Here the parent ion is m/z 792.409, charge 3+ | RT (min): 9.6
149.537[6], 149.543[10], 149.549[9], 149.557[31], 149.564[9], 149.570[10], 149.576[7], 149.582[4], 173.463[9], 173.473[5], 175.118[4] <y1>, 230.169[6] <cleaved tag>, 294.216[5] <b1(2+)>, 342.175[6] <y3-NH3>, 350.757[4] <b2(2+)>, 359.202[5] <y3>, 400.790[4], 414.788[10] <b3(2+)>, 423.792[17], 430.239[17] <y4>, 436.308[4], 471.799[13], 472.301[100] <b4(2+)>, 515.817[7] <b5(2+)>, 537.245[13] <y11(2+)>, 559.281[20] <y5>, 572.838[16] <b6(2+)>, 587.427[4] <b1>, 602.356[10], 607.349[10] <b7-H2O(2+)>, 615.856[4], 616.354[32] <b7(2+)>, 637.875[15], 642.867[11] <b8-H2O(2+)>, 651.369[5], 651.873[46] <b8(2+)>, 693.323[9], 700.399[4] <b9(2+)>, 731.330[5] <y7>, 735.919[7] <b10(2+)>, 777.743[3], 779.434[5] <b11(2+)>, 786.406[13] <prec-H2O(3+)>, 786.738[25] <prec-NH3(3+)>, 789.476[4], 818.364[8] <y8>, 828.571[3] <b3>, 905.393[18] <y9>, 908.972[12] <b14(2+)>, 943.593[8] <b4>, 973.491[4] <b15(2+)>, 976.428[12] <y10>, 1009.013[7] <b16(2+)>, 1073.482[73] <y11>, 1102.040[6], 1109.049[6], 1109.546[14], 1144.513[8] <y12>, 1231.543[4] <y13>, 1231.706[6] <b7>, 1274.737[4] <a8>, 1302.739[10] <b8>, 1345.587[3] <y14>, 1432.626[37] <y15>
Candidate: [TMT6plex]-K[TMT6plex]LQN[Deamidated]SNSAPASSGDEAPSR
P(correct): 99%
PTMs: a TMT 6/10/11-plex tag on the N-terminus, a TMT 6/10/11-plex tag on K1 and deamidation on N4 | Formula: C92[13C]8H165N27[15N]2O37 | Intensity explained: 73% | Bonds covered: 16 of 18 | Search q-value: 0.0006 | From protein: Serine/threonine-protein kinase MEC1 (CTHT_0014570, G0S1R8) | Position in protein: 208-226 | Species: Chaetomium thermophilum

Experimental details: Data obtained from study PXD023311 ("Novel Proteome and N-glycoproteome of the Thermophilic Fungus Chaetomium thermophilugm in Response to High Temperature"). Source species: Thermochaetoides thermophila. The sample: strain: CGMCC 3.17990; material: mycelium; medium: CCM medium; time: 3 days growth; temperature: 30, 50 and 55 °C mixed in one TMT set; fraction: 10. Cleavage enzyme: trypsin. The instrument in this experiment was Q Exactive Plus; ions were fragmented by HCD.